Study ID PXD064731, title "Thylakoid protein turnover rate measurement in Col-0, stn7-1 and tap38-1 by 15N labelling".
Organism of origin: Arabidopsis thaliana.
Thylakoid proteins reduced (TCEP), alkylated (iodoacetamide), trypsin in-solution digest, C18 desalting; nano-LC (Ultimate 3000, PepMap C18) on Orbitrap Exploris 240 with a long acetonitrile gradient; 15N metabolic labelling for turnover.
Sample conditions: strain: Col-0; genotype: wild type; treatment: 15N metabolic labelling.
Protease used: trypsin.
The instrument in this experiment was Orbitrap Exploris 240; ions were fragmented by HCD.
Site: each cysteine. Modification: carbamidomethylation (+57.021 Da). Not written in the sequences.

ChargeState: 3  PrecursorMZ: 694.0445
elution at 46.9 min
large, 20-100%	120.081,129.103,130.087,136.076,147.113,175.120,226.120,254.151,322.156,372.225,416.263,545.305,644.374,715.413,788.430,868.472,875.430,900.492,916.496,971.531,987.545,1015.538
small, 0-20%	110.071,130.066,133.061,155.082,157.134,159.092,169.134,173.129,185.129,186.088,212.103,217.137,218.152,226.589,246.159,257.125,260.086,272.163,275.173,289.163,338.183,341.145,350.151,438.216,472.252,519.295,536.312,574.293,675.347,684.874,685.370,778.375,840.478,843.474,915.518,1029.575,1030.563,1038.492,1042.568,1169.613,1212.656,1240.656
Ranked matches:
* LASIGPGVGQGTAAGQAVEGIAR	firm
Elemental formula: C88H150N28O30
Bond coverage: 12 of 22
Residues whose order the peaks leave open: L1-A2, I4-T12, G20-I21
Peaks accounted for: {"157.134": "a2", "175.120": "y1", "185.129": "b2", "212.103": "internal GPG", "246.159": "y2", "254.151": "b3-H2O", "257.125": "internal AGQ", "272.163": "b3", "416.263": "y4", "545.305": "y5", "644.374": "y6", "715.413": "y7", "843.474": "y8", "900.492": "y9", "971.531": "y10", "1042.568": "y11"}